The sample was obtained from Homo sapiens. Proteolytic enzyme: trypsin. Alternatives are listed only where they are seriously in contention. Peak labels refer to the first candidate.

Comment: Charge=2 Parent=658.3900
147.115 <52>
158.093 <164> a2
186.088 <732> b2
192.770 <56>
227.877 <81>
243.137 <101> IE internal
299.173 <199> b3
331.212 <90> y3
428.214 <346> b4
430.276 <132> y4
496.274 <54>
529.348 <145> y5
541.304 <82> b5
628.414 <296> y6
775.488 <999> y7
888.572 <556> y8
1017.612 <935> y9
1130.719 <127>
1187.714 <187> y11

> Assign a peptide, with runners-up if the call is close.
{"[+57.0215]-AGIEIFVVVVGR": 0.90}